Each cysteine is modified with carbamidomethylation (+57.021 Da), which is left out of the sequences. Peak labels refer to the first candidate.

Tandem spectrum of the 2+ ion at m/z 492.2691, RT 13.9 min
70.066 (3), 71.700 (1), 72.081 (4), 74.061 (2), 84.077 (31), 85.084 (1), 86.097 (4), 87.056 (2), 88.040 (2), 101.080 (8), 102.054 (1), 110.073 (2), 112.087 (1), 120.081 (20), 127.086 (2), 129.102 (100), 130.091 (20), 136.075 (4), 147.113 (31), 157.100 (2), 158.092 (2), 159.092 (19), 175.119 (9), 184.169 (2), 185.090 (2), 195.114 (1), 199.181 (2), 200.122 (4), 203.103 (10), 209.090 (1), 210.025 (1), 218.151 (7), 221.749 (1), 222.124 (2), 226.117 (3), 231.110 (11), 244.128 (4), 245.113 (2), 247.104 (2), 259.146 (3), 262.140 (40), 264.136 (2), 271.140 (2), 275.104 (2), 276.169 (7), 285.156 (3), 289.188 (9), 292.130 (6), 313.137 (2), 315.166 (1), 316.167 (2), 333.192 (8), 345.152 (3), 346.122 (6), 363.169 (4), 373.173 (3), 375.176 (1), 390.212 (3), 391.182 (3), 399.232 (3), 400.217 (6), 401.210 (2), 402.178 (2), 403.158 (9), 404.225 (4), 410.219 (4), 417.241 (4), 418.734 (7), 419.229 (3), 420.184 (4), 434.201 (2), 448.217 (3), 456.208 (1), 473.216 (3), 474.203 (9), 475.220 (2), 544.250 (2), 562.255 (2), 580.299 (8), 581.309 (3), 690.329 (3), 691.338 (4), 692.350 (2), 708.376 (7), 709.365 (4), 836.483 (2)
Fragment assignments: y1 +K 147.11, y2 +A 218.15, y3 +A 289.19, y4 +Q 417.24, y5 +Y 580.30, y6 +Q 708.38, y7++ +K 418.73, b2 +FK 276.17, b3 +Q 404.23, y1-H2O 129.10, y4-H2O 399.23, y4-NH3 400.22, y6-NH3 691.34, b2-NH3 259.15, b7-H2O++ 410.22, int(QAA) 271.14, int(QYQ) 420.18, int(YQAA) 434.20, immonium F 120.08, immonium Y 136.08
Candidates, best first:
- FKQYQAAK (almost certain, 99%)
Modifications: none | Monoisotopic mass: 982.5236 Da | Bond coverage: 7 of 7 | Protein match: Translation initiation factor IF-2 (infB, Q04LW0) | Observed mass: 982.524 Da | Order taken from the database: none

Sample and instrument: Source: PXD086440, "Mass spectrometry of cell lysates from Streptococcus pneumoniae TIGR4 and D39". The study's record names Streptococcus pneumoniae TIGR4 and Streptococcus pneumoniae D39. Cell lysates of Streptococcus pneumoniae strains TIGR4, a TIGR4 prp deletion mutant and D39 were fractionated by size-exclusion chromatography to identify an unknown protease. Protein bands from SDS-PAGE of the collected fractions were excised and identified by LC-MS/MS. Experimental condition: strain: TIGR4; genotype: wild type; material: cell lysate; extract: size-exclusion fractions 4-5, >10 kDa, SDS-PAGE band. Proteins were subjected to digestion with trypsin. Acquisition was done on Q Exactive HF.